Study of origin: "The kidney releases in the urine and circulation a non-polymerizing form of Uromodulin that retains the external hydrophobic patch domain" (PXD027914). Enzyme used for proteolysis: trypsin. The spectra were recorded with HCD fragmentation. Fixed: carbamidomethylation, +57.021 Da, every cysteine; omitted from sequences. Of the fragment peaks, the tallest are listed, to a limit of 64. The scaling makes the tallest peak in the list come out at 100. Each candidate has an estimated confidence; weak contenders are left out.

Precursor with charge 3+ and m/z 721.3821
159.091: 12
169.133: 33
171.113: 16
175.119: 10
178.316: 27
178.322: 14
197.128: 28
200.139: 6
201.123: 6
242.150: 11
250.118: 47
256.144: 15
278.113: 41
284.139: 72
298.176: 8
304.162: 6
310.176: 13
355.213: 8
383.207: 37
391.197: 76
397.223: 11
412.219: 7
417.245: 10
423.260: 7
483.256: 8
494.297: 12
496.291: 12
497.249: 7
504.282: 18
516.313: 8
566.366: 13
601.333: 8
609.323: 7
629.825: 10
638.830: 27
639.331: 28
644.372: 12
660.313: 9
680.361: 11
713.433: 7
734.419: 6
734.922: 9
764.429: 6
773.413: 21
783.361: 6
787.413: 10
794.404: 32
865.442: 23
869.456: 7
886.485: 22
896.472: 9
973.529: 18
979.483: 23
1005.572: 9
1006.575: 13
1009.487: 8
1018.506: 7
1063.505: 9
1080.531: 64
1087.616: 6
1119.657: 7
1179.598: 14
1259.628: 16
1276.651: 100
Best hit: NYILPWVPVTNANADALYK [0.99]
Mods: none
Chemical formula: C102H152N24O28
Calculated mass: 2161.1208 Da
Cleavages seen: 16 of 18
Measured neutral mass: 2161.124 Da
Order taken from the database: N1-Y2, Y18-K19
Assignments:
310.176,y2
423.260,y3
494.297,y4
609.323,y5
680.361,y6
794.404,y7
865.442,y8
979.483,y9
1080.531,y10
1179.598,y11
1276.651,y12
638.830,y12(2+)
278.113,b2
391.197,b3
504.282,b4
601.333,b5
787.413,b6
886.485,b7
1063.505,y10-NH3
1259.628,y12-NH3
629.825,y12-H2O(2+)
869.456,b7-NH3
250.118,a2
169.133,internal-VP-CO
197.128,internal-VP
201.123,internal-VT
256.144,internal-PW-CO
284.139,internal-PW
298.176,internal-PVT
383.207,internal-PWV
397.223,internal-LPW
412.219,internal-PVTN
483.256,internal-PVTNA
496.291,internal-LPWV
159.091,Imm-W
639.331,y12(2+) iso1